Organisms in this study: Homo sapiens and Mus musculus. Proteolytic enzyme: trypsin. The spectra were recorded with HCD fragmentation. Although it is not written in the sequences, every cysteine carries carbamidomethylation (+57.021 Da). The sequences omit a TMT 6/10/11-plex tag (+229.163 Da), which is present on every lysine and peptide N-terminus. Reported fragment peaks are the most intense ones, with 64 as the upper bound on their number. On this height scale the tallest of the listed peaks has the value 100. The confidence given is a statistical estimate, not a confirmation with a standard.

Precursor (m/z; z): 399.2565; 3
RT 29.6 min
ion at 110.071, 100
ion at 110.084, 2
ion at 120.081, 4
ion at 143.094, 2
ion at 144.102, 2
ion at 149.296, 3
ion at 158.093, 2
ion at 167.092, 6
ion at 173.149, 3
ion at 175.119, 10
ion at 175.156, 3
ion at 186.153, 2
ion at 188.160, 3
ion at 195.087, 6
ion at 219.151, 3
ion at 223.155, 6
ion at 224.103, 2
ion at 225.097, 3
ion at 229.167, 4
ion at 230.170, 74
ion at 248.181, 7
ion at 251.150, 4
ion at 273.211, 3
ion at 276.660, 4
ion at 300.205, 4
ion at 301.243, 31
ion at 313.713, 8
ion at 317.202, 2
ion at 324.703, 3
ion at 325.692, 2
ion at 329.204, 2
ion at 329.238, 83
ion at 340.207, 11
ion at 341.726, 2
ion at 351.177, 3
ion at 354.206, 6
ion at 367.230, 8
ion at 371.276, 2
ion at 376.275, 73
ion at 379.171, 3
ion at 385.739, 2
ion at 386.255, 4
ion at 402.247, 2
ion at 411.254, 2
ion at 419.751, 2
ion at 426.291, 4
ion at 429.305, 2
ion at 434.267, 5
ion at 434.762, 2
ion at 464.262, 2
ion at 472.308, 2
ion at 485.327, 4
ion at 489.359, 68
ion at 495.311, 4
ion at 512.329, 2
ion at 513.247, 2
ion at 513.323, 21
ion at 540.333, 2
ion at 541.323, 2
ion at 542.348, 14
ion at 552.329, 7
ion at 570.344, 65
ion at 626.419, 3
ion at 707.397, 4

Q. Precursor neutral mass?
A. The neutral mass is 1194.748 Da, from (m/z − 1.00728) × 3.

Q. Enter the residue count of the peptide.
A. 7 residues long.

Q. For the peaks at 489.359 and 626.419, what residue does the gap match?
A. Gap: 137.060 | Match: histidine (H) | Residue mass: 137.059

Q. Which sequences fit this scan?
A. VPSGHLK
Certainty: almost certain

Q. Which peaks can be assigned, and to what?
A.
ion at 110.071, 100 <immonium H>
ion at 110.084, 2 <?>
ion at 120.081, 4 <?>
ion at 143.094, 2 <?>
ion at 144.102, 2 <?>
ion at 149.296, 3 <?>
ion at 158.093, 2 <?>
ion at 167.092, 6 <int(GH-CO)>
ion at 173.149, 3 <?>
ion at 175.119, 10 <?>
ion at 175.156, 3 <?>
ion at 186.153, 2 <?>
ion at 188.160, 3 <?>
ion at 195.087, 6 <int(GH)>
ion at 219.151, 3 <?>
ion at 223.155, 6 <int(HL-CO)>
ion at 224.103, 2 <?>
ion at 225.097, 3 <?>
ion at 229.167, 4 <?>
ion at 230.170, 74 <intact tag>
ion at 248.181, 7 <?>
ion at 251.150, 4 <int(HL)>
ion at 273.211, 3 <?>
ion at 276.660, 4 <?>
ion at 300.205, 4 <?>
ion at 301.243, 31 <a1>
ion at 313.713, 8 <y3++>
ion at 317.202, 2 <?>
ion at 324.703, 3 <?>
ion at 325.692, 2 <?>
ion at 329.204, 2 <?>
ion at 329.238, 83 <b1>
ion at 340.207, 11 <?>
ion at 341.726, 2 <?>
ion at 351.177, 3 <?>
ion at 354.206, 6 <b5++>
ion at 367.230, 8 <?>
ion at 371.276, 2 <?>
ion at 376.275, 73 <y1>
ion at 379.171, 3 <int(PSGH)>
ion at 385.739, 2 <y5++>
ion at 386.255, 4 <?>
ion at 402.247, 2 <?>
ion at 411.254, 2 <?>
ion at 419.751, 2 <?>
ion at 426.291, 4 <b2>
ion at 429.305, 2 <?>
ion at 434.267, 5 <y6++>
ion at 434.762, 2 <?>
ion at 464.262, 2 <?>
ion at 472.308, 2 <?>
ion at 485.327, 4 <a3>
ion at 489.359, 68 <y2>
ion at 495.311, 4 <b3-H2O>
ion at 512.329, 2 <?>
ion at 513.247, 2 <?>
ion at 513.323, 21 <b3>
ion at 540.333, 2 <?>
ion at 541.323, 2 <?>
ion at 542.348, 14 <a4>
ion at 552.329, 7 <b4-H2O>
ion at 570.344, 65 <b4>
ion at 626.419, 3 <y3>
ion at 707.397, 4 <b5>

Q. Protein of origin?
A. Activin receptor type-1B (ACVR1B, P36896, Homo sapiens), residues 108 to 114 (other genes whose proteins hold it: 1).

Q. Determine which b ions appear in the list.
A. b1, b2, b3, b4 and b5.